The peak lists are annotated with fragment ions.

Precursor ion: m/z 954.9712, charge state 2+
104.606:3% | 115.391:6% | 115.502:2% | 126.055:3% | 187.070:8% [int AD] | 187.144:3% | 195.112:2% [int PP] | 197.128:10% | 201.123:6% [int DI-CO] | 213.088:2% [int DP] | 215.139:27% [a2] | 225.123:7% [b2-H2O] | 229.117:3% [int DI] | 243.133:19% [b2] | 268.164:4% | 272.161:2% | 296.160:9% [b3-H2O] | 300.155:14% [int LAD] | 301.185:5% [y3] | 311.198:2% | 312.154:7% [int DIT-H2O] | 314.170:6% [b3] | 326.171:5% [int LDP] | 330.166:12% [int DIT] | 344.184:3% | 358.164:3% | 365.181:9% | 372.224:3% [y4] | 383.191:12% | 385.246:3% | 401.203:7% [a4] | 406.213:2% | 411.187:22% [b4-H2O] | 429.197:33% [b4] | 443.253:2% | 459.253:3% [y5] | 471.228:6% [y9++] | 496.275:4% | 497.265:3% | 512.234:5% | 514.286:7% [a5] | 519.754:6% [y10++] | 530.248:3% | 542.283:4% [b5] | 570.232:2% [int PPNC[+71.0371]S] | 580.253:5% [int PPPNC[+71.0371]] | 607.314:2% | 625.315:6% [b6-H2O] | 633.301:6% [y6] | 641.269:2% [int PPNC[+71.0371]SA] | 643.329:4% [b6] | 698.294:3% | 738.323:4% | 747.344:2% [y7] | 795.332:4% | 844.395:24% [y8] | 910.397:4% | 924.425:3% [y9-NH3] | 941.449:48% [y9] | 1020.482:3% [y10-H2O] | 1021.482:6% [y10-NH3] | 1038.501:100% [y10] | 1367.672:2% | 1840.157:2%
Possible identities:
1. ELADITLDPPPNC[+71.0371]SAGPK (0.90)
Mods: propionamide on C13; Theoretical neutral mass: 1907.9299 Da; Precursor error: -1.1 ppm; Share of listed intensity explained: 80%; Bond coverage: 13 of 17; Organism: Homo sapiens; Neutral mass: 1907.928 Da; Order not shown by the fragments: E1-L2, L7-D8, G16-K18

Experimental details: Organism of origin: Homo sapiens. The proteins were cleaved with trypsin. Instrument = LTQ Orbitrap Velos; fragmentation = HCD.